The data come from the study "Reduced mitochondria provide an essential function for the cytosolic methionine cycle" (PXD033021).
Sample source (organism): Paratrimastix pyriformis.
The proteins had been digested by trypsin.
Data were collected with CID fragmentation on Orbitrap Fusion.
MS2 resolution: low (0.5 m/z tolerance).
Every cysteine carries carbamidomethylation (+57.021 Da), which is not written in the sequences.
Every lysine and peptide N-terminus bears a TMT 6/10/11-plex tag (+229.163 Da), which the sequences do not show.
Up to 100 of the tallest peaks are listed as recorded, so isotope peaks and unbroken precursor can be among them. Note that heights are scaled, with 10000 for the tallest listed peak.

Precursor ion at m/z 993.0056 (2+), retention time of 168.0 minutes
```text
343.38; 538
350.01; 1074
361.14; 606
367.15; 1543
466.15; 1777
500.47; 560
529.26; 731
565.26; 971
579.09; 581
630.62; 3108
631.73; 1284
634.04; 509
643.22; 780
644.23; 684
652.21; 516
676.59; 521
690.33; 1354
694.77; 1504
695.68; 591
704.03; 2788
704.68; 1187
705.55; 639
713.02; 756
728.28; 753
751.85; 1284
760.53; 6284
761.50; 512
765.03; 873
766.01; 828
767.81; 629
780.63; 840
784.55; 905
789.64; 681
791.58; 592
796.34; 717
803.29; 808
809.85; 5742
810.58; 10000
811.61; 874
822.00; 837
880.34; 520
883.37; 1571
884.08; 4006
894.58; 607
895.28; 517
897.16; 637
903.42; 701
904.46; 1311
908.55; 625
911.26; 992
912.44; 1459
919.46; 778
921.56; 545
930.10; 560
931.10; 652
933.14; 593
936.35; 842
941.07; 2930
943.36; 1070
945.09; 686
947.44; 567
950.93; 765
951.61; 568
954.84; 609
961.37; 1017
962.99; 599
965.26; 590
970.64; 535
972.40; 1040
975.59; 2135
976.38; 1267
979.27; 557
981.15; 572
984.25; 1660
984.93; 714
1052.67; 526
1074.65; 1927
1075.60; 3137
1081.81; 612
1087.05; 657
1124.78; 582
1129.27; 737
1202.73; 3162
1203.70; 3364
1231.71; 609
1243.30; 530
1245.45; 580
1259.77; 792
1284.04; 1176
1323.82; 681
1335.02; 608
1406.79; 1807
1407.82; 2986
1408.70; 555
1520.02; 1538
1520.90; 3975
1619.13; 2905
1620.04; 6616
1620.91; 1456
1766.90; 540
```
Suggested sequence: LADNCTGLQGFLVFNS
Probability: 0.99
Not ruled out: none close
Modifications: only the fixed ones
Calculated mass: 1983.9927 Da
Error: +2.0 ppm
Matched intensity: 18%
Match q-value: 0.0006
Precursor neutral mass: 1983.997 Da
Termini: one end was not made by the enzyme
Residues the ladder does not order: A2-D3, N4-C5, F14-S16
Peak labels: 343.38 b1; 367.15 y3; 466.15 y4; 529.26 b3; 803.29 b5; 894.58 y8-NH3; 904.46 b6; 943.36 b7-H2O; 961.37 b7; 984.25 p-H2O++; 1074.65 b8; 1081.81 y10; 1202.73 b9; 1231.71 a10; 1259.77 b10; 1406.79 b11; 1520.02 b12; 1619.13 b13